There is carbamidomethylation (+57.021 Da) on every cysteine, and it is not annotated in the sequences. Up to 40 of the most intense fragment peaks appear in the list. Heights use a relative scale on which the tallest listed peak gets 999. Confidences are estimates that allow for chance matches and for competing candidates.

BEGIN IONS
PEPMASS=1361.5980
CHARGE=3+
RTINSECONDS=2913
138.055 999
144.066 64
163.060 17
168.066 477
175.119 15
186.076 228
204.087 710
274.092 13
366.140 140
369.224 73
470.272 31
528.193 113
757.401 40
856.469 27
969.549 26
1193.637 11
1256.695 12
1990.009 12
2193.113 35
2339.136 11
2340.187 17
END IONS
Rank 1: FIN[+2092.7452]ETESTVIVTWTPPR - highly likely, 90%
Formula: C171H272N26O87
Calculated mass: 4081.7659 Da
Protein match: Fibronectin (FN1, Q28377)
Precursor neutral mass: 4081.772 Da
Residues whose order the peaks leave open: F1-E6, S7-V9, T12-W13
Peak labels:
HexNAc fragment oxonium: 138.055
HexNAc fragment oxonium: 144.066
HexNAc-2H2O oxonium: 168.066
y1: 175.119
HexNAc-H2O oxonium: 186.076
HexNAc oxonium: 204.087
HexHexNAc oxonium: 366.140
y3: 369.224
y4: 470.272
Hex2HexNAc oxonium: 528.193
y6: 757.401
y7: 856.469
y8: 969.549
y11: 1256.695
Y0: 1990.009
Y1: 2193.113

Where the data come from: organism=Equus caballus. Sample conditions: material: synovial fluid; health: osteochondrosis; extract: ProteoMiner low-abundance protein enrichment, on-bead tryptic digest. Peptides were generated by digestion with trypsin. Instrument: Q Exactive.